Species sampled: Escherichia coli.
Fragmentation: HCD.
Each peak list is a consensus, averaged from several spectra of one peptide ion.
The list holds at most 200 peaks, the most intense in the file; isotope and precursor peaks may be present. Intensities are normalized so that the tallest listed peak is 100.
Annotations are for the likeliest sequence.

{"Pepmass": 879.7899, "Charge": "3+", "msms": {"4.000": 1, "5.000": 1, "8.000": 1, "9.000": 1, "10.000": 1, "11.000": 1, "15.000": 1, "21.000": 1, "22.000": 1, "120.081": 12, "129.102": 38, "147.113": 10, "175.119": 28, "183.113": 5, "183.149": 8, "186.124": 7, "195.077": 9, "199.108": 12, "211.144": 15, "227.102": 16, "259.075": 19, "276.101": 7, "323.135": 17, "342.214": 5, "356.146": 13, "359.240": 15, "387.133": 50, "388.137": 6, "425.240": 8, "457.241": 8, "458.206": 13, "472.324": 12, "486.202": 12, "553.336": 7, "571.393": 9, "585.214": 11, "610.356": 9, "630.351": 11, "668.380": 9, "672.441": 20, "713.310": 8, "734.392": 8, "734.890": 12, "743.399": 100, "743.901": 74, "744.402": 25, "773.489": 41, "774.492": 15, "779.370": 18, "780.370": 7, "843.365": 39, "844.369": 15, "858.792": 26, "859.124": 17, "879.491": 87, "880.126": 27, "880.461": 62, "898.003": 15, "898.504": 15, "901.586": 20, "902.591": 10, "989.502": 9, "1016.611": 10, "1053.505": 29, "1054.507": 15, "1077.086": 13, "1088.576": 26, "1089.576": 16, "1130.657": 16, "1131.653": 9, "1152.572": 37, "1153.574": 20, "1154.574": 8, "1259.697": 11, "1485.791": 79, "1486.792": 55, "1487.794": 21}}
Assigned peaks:
175.119  y1 +R
359.240  y3 +AL
472.324  y4 +I
571.393  y5 +V
672.441  y6 +T
773.489  y7 +T
901.586  y8 +K
1016.611  y9 +D
1130.657  y10 +N
1259.697  y11 +E
630.351  y11 2+
1485.791  y13 +PE
743.399  y13 2+
898.003  y16 2+ +PLV
259.075  b2 +Q(pyro)M(ox)
387.133  b3 +Q
486.202  b4 +V
843.365  b8
1053.505  b10 +PL
1152.572  b11 +V
342.214  y3-NH3
734.392  y13-H2O 2+
734.890  y13-NH3 2+
195.077  b2-CH4SO
323.135  b3-CH4SO
779.370  b8-CH4SO
989.502  b10-CH4SO
1088.576  b11-CH4SO
458.206  a4
183.149  int PL-CO
186.124  int GK
199.108  int PE-CO
211.144  int PL
227.102  int PE
276.101  int M(ox)Q
356.146  int PEE
425.240  int DPLV
585.214  int PEEND
713.310  int PEENDK
388.137  b3 M+1
743.901  y13 2+ M+1
744.402  y13 2+ M+2
774.492  y7 M+1
780.370  b8-CH4SO M+1
844.369  b8 M+1
898.504  y16 2+ M+1
902.591  y8 M+1
1054.507  b10 M+1
1089.576  b11-CH4SO M+1
1131.653  y10 M+1
1153.574  b11 M+1
1154.574  b11 M+2
1486.792  y13 M+1
1487.794  y13 M+2
Best candidate: Q(pyro)M(ox)QVGGKDPLVPEENDKTTVIALR - 99%
Mods: cyclisation to pyroglutamate on Q1 and oxidation on M2 | Elemental formula: C113H189N31O39S | From protein: DNA-directed RNA polymerase subunit omega (rpoZ, P0A800) | Position in protein: 29-52 | Species: Escherichia coli | Residues whose order the peaks leave open: Q1-M2, G5-D8, P9-L10, P12-E13, A22-L23